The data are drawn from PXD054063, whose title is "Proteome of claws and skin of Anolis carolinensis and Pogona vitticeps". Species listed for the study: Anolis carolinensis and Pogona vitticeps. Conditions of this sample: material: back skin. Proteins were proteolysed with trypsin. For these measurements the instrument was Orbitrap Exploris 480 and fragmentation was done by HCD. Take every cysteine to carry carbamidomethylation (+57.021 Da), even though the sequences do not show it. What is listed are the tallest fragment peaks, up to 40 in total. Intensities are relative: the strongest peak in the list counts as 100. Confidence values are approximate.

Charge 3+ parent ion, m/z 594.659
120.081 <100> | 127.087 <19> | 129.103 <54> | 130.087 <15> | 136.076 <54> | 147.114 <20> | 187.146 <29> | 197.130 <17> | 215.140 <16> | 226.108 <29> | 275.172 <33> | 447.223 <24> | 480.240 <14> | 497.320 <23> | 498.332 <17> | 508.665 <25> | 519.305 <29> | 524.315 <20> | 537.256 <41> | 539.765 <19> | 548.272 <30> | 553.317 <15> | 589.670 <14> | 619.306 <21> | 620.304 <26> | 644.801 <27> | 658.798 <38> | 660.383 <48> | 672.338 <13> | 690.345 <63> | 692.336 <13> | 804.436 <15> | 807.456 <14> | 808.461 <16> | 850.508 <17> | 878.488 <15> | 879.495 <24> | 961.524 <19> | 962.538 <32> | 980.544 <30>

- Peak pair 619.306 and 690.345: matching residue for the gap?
  gap=71.039; residue=alanine (A); residue mass=71.037

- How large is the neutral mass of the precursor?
  1780.955 Da, obtained as 3 × (m/z − 1.00728).

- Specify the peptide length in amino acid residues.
  Residue count: 17.

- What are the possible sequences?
  RVIQYFATIAATGDGAK [confident, 99%]

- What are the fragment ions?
  imm F at 120.08, y8 at 690.35, y1-H2O at 129.10, imm Y at 136.08, b5 at 660.38, y3 at 275.17, y6 at 548.27, int. TI-CO at 187.15, y5 at 447.22, b4 at 497.32, y7 at 619.31, y1 at 147.11, b8-H2O at 961.52, int. TI-H2O at 197.13, int. TI at 215.14, b7 at 878.49, y1-NH3 at 130.09, y16-H2O++ at 804.44, b6 at 807.46, y8-H2O at 672.34

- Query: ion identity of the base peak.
  mz=120.081; ion=imm F; description=the immonium ion of phenylalanine

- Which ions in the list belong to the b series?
  b4, b5, b6 and b7.

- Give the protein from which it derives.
  Myosin-3 (LOC110075072, A0ABM5FM89, Pogona vitticeps), residues 224 to 240.

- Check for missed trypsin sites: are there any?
  1, C-terminal to R1.